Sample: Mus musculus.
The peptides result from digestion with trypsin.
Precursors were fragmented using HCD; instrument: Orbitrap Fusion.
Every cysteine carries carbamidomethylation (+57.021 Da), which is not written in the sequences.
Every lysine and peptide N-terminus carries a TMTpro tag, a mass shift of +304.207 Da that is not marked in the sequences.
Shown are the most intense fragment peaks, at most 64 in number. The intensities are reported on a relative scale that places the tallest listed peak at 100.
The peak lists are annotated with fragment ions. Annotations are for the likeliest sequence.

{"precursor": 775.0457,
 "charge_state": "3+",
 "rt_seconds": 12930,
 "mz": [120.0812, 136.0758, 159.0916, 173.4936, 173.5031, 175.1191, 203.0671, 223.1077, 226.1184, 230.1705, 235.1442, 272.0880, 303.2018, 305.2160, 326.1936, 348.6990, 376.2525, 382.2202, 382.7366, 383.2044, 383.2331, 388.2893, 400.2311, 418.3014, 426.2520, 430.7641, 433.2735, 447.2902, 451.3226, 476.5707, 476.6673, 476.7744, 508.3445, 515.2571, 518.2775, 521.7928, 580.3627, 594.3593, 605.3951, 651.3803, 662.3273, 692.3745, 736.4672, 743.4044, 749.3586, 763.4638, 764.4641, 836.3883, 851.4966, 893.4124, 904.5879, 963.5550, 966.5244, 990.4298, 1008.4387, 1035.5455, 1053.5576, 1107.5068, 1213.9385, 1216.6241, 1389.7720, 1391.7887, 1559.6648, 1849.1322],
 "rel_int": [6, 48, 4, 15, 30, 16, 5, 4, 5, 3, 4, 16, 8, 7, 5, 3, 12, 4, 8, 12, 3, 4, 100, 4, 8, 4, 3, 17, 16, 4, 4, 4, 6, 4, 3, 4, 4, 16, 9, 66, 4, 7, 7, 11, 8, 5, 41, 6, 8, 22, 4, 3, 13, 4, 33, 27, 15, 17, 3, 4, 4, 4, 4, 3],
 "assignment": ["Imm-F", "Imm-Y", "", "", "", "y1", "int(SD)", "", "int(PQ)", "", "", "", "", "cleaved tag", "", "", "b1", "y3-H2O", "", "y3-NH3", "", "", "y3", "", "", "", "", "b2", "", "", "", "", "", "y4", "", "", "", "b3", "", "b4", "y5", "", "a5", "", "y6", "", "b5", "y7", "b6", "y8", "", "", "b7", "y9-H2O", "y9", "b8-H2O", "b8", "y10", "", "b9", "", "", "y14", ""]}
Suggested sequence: AAFGISDSYVDGSSFDPQR
Estimated confidence: near certain, 99%
PTMs: only the fixed ones; Molecular formula: C96[13C]7H152N24[15N]2O35; Theoretical neutral mass: 2322.1089 Da; Error: +2.7 ppm; Explained intensity: 70%; Protein match: Serine/arginine repetitive matrix protein 2 (Srrm2, Q8BTI8); Protein positions: 137-155; Protein's organism: Mus musculus; Observed mass: 2322.115 Da; Residues the ladder does not order: P17-Q18